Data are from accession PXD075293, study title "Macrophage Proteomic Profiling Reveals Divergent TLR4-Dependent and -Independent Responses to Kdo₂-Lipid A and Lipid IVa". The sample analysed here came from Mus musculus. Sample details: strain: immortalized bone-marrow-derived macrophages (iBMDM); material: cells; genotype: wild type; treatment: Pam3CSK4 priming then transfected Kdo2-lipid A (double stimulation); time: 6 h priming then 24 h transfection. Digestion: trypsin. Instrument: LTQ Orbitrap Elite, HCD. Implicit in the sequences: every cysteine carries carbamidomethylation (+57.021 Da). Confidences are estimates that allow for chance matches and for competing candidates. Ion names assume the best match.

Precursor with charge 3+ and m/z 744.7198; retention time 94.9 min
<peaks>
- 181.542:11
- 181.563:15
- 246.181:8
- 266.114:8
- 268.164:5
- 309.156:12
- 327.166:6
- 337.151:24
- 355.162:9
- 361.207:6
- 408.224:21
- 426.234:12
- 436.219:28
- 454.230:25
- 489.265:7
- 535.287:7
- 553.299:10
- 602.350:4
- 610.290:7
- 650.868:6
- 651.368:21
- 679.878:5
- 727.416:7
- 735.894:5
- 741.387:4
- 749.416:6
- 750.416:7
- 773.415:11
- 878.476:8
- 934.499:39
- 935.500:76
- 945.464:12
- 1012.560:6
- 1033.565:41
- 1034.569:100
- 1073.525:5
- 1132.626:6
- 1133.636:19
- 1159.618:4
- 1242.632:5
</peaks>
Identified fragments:
- 773.415: y7
- 945.464: y9
- 1073.525: y10
- 727.416: b7
- 1012.560: b10
- 1159.618: b11
- 436.219: y8-NH3^2+
Call: RPVGGFLLDGFQGDPAVTETR (90%)
Modified residues: none; Formula: C99H154N28O31; Precursor error: +1.8 ppm; Bonds covered: 5 of 20; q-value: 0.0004; Protein match: Queuine tRNA-ribosyltransferase accessory subunit 2 (Qtrt2, B8ZXI1); Observed mass: 2231.138 Da; Stretches of unproven order: R1-L7, L8-G10, G13-D14, P15-R21